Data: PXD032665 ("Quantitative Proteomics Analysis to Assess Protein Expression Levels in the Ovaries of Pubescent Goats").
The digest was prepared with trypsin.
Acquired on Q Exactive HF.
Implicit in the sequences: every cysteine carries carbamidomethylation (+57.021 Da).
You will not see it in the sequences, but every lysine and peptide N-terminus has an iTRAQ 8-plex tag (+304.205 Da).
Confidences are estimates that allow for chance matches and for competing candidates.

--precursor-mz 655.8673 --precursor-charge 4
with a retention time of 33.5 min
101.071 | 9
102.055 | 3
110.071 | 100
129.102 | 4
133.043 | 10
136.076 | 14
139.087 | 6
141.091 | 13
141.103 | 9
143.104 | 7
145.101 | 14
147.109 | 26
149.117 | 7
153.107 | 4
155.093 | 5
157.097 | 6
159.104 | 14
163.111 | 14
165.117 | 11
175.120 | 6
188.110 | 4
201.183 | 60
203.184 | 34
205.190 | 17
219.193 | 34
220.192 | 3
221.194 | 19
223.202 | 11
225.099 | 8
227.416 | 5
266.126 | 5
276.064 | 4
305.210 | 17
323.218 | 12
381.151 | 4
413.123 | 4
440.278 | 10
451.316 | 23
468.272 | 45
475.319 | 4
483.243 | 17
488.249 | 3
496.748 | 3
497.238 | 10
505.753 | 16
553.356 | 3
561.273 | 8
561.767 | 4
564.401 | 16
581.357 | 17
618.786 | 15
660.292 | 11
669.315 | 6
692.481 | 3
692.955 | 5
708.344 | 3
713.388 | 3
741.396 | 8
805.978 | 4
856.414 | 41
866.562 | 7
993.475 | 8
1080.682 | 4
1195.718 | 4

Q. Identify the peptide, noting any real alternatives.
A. YICDHQDTLSSKLK
Confidence: firm, 99%

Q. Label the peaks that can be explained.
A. 101.071 imm. Q | 110.071 imm. H | 133.043 imm. C(cam) | 136.076 imm. Y | 266.126 int HQ | 276.064 int CD | 305.210 cleaved tag | 381.151 int DHQ | 413.123 int CDH | 440.278 a1 | 451.316 y1 | 468.272 b1 | 497.238 b5 2+ | 553.356 a2 | 561.273 b6 2+ | 564.401 y2 | 581.357 b2 | 618.786 b7 2+ | 660.292 b8-H2O 2+ | 669.315 b8 2+ | 692.955 y7 2+ | 713.388 a3 | 741.396 b3 | 805.978 y9-NH3 2+ | 856.414 b4 | 993.475 b5

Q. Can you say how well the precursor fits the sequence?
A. The calculated m/z equals 655.8687; accordingly, the error equals -2.2 ppm.

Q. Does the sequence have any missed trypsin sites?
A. No cut occurred after K12, so the count is 1.

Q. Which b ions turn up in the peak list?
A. b1, b2, b3, b4, b5, b6, b7 and b8.

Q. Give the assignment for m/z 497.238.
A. The peak at m/z 497.238 is assigned to b5 2+, which represents the first 5 residues (YICDH), charge 2+.